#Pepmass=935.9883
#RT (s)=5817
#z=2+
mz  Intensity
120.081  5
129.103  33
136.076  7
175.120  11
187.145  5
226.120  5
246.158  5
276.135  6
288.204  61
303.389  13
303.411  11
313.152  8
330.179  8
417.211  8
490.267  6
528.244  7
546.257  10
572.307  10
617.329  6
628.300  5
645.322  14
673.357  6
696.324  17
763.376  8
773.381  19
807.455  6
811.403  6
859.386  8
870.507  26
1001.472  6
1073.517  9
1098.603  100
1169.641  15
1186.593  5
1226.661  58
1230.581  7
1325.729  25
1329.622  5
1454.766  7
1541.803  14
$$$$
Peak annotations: y1 = 175.120 | y2 = 288.204 | y8 = 870.507 | y10 = 1098.603 | y11 = 1169.641 | y12 = 1226.661 | y13 = 1325.729 | y14 = 1454.766 | y15 = 1541.803 | b3 = 330.179 | b4 = 417.211 | b5 = 546.257 | b6 = 645.322 | b8 = 773.381 | b10 = 1001.472 | b3-17 = 313.152 | b5-18 = 528.244 | b6-17 = 628.300 | a6 = 617.329 | internal-GAP = 226.120
Sequence: SNKSEVGAPMPGTVIDIR (0.90)
Mods: none
Theoretical neutral mass: 1869.9618 Da
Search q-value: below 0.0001

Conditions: Taxonomy: Drosophila melanogaster. Protease: trypsin. How were the ions fragmented? By HCD.